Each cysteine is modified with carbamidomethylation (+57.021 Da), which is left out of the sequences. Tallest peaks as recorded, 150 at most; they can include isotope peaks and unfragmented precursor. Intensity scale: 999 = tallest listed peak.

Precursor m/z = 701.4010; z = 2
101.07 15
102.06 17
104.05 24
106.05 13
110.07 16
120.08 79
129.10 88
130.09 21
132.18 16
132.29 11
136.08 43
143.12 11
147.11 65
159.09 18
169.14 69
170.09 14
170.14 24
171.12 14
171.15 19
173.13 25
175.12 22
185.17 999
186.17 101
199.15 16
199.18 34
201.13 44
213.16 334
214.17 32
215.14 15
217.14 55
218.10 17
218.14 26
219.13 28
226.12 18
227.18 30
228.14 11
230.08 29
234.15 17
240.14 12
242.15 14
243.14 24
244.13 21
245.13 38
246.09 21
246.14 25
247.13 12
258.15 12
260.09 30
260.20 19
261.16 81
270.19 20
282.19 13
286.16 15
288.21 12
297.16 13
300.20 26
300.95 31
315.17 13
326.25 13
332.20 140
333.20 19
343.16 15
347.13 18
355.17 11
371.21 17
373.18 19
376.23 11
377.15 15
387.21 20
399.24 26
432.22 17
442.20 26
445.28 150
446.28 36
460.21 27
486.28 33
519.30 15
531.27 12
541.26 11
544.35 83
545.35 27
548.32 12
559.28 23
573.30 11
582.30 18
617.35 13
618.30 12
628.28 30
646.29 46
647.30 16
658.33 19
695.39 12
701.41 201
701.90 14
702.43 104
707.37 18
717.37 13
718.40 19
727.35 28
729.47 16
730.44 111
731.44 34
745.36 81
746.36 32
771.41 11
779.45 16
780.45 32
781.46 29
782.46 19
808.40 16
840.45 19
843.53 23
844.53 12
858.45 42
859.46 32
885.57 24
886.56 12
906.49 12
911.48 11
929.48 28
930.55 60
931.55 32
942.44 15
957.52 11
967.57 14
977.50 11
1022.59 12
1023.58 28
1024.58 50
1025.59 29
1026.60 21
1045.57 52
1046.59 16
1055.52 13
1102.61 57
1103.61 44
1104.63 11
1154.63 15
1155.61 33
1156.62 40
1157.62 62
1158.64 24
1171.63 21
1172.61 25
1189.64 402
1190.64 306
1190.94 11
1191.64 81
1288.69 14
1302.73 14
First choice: VISGDSLWVIANK (confidence 99%)
Modified residues: none
Chemical formula: C64H104N16O19
Monoisotopic mass: 1400.7664 Da
Mass error: +15.0 ppm
Cleavages seen: 11 of 12
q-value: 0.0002
Source protein: Peptidoglycan hydrolase (RAK27_15350, A0AAW9KA68)
Observed mass: 1400.787 Da
Interpreted peaks: [(147.11, "y1 +K"), (261.16, "y2 +N"), (332.20, "y3 +A"), (445.28, "y4 +I"), (544.35, "y5 +V"), (730.44, "y6 +W"), (843.53, "y7 +L"), (930.55, "y8 +S"), (1102.61, "y10 +GD"), (1189.64, "y11 +S"), (1302.73, "y12 +I"), (213.16, "b2 +VI"), (300.20, "b3 +S"), (559.28, "b6 +GDS"), (858.45, "b8 +LW"), (957.52, "b9 +V"), (129.10, "y1-H2O"), (130.09, "y1-NH3"), (244.13, "y2-NH3"), (315.17, "y3-NH3"), (1171.63, "y11-H2O"), (1172.61, "y11-NH3"), (282.19, "b3-H2O"), (185.17, "a2"), (173.13, "internal-IS-CO"), (201.13, "internal-IS"), (240.14, "internal-ISG-H2O"), (258.15, "internal-ISG"), (260.09, "internal-SGD"), (286.16, "internal-WV"), (347.13, "internal-SGDS"), (387.21, "internal-SLW"), (486.28, "internal-SLWV"), (159.09, "W immonium"), (186.17, "a2 13C"), (214.17, "b2 13C"), (446.28, "y4 13C"), (545.35, "y5 13C"), (731.44, "y6 13C"), (844.53, "y7 13C"), (859.46, "b8 13C"), (931.55, "y8 13C"), (1103.61, "y10 13C"), (1190.64, "y11 13C"), (1191.64, "y11 13C2")]

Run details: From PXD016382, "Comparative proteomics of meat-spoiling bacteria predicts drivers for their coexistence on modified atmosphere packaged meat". The sample: material: bacterial cells; medium: meat simulation medium; time: exponential growth phase. The digest was prepared with trypsin. Fragment spectra were generated by HCD and measured on Q Exactive HF-X.